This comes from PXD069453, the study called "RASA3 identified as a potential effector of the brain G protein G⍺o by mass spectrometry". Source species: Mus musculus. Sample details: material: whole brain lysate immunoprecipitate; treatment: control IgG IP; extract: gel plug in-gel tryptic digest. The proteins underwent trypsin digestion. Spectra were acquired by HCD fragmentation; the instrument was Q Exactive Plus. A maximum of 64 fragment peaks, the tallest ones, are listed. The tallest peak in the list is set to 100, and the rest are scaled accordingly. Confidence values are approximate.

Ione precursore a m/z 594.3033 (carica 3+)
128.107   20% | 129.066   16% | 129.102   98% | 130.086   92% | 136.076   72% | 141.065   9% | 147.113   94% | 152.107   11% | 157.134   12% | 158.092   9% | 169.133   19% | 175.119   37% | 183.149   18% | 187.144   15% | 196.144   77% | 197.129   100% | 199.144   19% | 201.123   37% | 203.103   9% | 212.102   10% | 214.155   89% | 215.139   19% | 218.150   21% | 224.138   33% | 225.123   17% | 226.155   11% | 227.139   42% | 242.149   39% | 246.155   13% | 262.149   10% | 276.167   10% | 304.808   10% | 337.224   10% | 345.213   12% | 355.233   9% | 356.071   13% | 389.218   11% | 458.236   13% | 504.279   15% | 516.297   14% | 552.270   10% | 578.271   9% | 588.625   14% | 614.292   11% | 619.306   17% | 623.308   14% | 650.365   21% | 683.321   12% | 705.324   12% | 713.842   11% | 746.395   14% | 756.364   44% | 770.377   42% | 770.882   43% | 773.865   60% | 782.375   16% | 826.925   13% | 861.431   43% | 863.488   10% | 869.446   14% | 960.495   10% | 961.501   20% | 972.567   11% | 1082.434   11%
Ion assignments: 147.113 -> y1 +K, 218.150 -> y2 +A, 389.218 -> y4 +GN, 623.308 -> y6 +SF, 614.292 -> y11^2, 713.842 -> y13^2 +QA, 770.377 -> y14^2 +L, 826.925 -> y15^2 +L, 242.149 -> b2 +QL, 355.233 -> b3 +L, 129.102 -> y1-18, 130.086 -> y1-17, 201.123 -> y2-17, 705.324 -> y13-17^2, 224.138 -> b2-18, 225.123 -> b2-17, 337.224 -> b3-18, 650.365 -> b6-18, 214.155 -> a2, 588.625 -> p-17^3, 770.882 -> y14^2 isotope
Sequence: QLLQANPILESFGNAK with a potassium ion in place of a proton (+37.956 Da) (unlocalised) - 90%